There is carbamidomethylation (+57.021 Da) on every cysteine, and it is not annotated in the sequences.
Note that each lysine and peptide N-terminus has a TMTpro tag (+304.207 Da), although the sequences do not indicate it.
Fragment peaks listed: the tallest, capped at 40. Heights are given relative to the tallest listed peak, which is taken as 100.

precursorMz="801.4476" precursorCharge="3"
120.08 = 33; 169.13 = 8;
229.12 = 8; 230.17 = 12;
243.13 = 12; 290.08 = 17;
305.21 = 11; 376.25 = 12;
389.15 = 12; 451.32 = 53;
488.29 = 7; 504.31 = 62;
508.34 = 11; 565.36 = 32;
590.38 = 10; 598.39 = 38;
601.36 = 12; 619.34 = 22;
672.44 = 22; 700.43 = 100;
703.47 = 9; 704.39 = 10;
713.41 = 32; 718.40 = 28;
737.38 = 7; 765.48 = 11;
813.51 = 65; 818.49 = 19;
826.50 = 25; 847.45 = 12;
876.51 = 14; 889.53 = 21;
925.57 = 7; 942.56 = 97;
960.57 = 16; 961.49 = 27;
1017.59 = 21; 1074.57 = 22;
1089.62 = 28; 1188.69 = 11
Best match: AQPVIEFVCEVLDFK
Chance of being right: 0.99
Elemental formula: C99[13C]14H178N20[15N]4O30S
Calculated monoisotopic mass: 2401.3213 Da
Precursor mass error: -0.1 ppm
Source protein: Protein argonaute-2 (Ago2, Q8CJG0)
Interpreted peaks:
y1 +K 451.32
y2 +F 598.39
y3 +D 713.41
y4 +L 826.50
y5 +V 925.57
b1 +A 376.25
b2 +Q 504.31
b3 +P 601.36
b4 +V 700.43
b5 +I 813.51
b6 +E 942.56
b7 +F 1089.62
b8 +V 1188.69
a4 672.44
internal EV 229.12
internal IE 243.13
internal CE 290.08
internal VCE 389.15
F immonium 120.08
tag ion 305.21

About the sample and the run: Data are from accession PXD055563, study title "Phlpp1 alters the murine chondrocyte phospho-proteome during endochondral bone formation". Biological source: Mus musculus. Recorded for this sample: material: chondrocytes; extract: total protein (unenriched); fraction: 01. The peptides come from proteins digested with trypsin. MS instrument: Orbitrap Fusion Lumos.